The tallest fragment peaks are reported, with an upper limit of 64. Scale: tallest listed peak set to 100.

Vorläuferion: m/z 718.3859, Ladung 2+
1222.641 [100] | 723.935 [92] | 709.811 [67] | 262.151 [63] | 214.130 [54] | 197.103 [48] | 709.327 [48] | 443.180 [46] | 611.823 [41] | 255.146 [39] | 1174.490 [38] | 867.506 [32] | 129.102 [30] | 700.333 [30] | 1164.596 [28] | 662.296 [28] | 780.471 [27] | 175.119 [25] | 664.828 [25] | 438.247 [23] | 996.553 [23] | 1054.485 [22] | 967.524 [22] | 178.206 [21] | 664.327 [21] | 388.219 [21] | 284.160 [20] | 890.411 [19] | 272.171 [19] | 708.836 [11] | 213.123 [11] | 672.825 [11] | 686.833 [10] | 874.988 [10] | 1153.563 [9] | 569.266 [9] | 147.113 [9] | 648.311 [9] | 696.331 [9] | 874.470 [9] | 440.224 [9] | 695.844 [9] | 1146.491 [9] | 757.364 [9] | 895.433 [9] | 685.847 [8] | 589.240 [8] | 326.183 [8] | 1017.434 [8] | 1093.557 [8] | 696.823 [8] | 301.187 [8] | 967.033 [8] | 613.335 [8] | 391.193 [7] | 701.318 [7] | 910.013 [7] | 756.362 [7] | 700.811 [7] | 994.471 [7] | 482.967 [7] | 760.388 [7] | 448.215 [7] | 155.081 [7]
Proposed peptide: GRPEESPAAVVAPR - confident, 99%
Modified residues: none
Calculated mass: 1434.7579 Da
Precursor mass error: -0.5 ppm
Bond coverage: 8 of 13
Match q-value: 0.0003
Stretches of unproven order: G1-R2, P3-E4, P7-A9
Ions assigned: 175.12 = y1 | 197.10 = b2-NH3 | 214.13 = b2 | 255.15 = y2-NH3 | 272.17 = y2 | 326.18 = y3-NH3 | 440.22 = b4 | 443.18 = int PEES | 448.22 = b9^2 | 569.27 = b5 | 611.82 = y12^2 | 780.47 = y8 | 867.51 = y9 | 895.43 = b9 | 996.55 = y10 | 1093.56 = b11 | 1164.60 = b12 | 1222.64 = y12

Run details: Sample details: run type: standard; material: synthetic tryptic peptide pool. Which instrument and fragmentation? Orbitrap Fusion ETD and HCD. These are synthetic peptides, not a digest.